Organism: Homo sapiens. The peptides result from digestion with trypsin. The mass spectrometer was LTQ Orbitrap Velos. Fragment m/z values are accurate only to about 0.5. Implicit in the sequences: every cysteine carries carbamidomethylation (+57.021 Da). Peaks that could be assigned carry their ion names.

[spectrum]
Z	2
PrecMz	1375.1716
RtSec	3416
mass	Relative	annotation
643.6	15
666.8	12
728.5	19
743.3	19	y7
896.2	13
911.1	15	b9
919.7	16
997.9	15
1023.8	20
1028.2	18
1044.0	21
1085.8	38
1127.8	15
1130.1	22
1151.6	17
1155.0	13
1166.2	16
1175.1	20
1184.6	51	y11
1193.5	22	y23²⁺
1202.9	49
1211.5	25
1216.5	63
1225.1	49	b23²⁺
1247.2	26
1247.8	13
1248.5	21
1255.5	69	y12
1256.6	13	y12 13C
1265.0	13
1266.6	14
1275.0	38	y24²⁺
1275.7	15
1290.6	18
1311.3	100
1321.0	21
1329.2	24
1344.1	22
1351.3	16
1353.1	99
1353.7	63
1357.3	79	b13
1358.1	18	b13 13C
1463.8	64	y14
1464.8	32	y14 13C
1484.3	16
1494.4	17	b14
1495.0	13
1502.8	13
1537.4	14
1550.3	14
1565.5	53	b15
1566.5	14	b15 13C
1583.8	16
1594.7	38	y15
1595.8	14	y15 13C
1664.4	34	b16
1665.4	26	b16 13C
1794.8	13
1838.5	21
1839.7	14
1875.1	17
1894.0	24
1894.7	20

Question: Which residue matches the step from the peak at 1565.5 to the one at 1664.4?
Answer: The gap comes to 98.9. The residue that fits is valine (V), residue mass 99.1.

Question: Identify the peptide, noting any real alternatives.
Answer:
  TVYGGGCSEMLMAHAVTQLANRTPGK, near certain, 99%

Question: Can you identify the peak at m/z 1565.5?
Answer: The signal at m/z 1565.5 is annotated b15: the first 15 residues (TVYGGGCSEMLMAHA), charge 1+.

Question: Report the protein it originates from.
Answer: T-complex protein 1 subunit beta (CCT2, P78371), residues 406 to 431.